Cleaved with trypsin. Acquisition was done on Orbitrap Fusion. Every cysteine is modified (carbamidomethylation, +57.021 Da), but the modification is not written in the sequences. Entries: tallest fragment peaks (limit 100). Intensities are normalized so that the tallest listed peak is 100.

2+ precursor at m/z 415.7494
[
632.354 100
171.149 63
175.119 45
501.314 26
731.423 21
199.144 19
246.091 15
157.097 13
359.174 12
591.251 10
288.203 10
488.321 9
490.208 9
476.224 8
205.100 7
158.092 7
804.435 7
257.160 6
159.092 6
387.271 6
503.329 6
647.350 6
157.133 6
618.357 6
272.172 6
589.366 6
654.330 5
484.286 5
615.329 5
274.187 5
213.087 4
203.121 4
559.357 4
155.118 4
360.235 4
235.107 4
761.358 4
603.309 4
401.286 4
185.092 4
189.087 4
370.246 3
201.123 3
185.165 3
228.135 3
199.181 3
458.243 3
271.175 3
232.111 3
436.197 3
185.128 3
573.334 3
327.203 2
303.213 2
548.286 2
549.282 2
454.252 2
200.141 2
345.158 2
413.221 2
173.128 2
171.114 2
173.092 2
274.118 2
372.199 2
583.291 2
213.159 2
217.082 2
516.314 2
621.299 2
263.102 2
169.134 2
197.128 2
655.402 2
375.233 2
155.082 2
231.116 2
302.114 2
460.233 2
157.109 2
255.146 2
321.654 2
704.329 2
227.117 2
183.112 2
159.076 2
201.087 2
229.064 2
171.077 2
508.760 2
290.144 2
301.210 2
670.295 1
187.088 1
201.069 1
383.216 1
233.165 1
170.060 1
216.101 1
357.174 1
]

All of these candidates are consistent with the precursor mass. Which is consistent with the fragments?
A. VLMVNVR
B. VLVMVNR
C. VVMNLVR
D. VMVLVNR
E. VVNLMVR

C - VVMNLVR. How many b and y ions does each candidate match? 4 for A, 3 for B, 7 for C, 4 for D and 5 for E.

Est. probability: 99%
Fragment assignments:
175.119,y1
274.187,y2
387.271,y3
501.314,y4
632.354,y5
731.423,y6
199.144,b2
157.109,y1-18
158.092,y1-17
257.160,y2-17
370.246,y3-17
484.286,y4-17
615.329,y5-17
171.149,a2
185.165,internal LV-28
200.141,internal NL-28
203.121,internal VM-28
213.159,internal LV
228.135,internal NL
231.116,internal VM
246.091,internal MN
327.203,internal NLV
345.158,internal VMN
359.174,internal MNL
458.243,internal VMNL